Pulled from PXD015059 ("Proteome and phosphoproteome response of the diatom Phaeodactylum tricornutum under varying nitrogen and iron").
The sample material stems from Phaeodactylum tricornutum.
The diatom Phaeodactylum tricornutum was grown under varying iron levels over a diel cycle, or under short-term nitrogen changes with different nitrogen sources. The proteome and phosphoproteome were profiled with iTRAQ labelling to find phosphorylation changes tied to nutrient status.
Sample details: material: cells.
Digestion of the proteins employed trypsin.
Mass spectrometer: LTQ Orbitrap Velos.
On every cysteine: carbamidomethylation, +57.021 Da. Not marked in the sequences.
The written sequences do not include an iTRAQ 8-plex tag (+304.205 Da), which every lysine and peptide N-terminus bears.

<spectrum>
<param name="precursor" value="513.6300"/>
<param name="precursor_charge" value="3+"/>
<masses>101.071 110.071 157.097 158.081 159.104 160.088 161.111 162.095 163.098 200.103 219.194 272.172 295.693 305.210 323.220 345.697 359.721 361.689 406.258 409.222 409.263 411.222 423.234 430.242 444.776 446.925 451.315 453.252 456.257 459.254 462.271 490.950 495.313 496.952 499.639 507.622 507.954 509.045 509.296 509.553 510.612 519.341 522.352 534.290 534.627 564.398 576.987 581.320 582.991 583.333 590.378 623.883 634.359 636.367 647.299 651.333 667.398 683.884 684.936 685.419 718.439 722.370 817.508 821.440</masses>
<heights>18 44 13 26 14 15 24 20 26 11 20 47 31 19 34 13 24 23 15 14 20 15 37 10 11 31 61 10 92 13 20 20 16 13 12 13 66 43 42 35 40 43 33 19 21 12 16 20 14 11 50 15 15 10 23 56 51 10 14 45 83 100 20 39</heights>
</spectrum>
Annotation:
272.172	y2
651.333	y5
722.370	y6
361.689	y6²⁺
821.440	y7
411.222	y7²⁺
406.258	b1
519.341	b2
590.378	b3
718.439	b4
817.508	b5
634.359	b9²⁺
507.622	precursor-H2O³⁺
507.954	precursor-NH3³⁺
101.071	Q immonium
110.071	H immonium
305.210	cleaved tag
Interpretation: TLAQVANQHPR (99%)
Modified residues: only the fixed ones
Formula: C59[13C]7H111N22[15N]O19
Theoretical neutral mass: 1537.8632 Da
Precursor mass error: +3.2 ppm
Matched intensity: 37%
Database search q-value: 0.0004
Protein: Gamma-coat protein (PTTT1_LOCUS44945, A0A8J9T4H5)
Location: 337-347
Organism: Phaeodactylum tricornutum